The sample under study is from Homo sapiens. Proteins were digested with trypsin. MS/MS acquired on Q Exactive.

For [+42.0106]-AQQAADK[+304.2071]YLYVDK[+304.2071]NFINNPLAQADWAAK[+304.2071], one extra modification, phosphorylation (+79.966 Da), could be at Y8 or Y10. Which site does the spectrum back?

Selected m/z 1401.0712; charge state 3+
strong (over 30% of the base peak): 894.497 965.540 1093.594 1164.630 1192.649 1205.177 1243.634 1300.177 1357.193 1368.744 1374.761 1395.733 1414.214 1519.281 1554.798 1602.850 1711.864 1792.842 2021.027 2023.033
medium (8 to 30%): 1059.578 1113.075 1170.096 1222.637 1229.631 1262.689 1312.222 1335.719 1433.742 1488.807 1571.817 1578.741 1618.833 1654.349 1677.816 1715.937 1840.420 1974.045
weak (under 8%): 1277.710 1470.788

The site of modification is Y10; the peptide is [+42.0106]-AQQAADK[+304.2071]YLY[+79.9663]VDK[+304.2071]NFINNPLAQADWAAK[+304.2071]. The signal assigned to b8 at 1222.637, b9 at 1335.719 and y19++ at 1433.742 is compatible with Y10 and not with Y8.

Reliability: firm
Annotation: 1374.761 (y10), 1414.214 (b18++), 1300.177 (b16++), 1711.864 (b24++), 1205.177 (y16++), 1357.193 (b17++), 965.540 (y6), 1164.630 (y8), 1243.634 (b15++), 1792.842 (b12), 1093.594 (y7), 1519.281 (b20++), 1554.798 (b21++), 894.497 (y5), 1602.850 (y12), 1618.833 (b22++), 1488.807 (y11), 1170.096 (b14++), 1059.578 (b7), 1335.719 (b9), 1840.420 (b26++), 1113.075 (b13++), 1222.637 (b8), 1654.349 (b23++), 1262.689 (y17++), 1433.742 (y19++), 1578.741 (b10), 1677.816 (b11), 1571.817 (y21++), 1312.222 (y18++), 1715.937 (y13), 1470.788 (y11-H2O), 1277.710 (y9)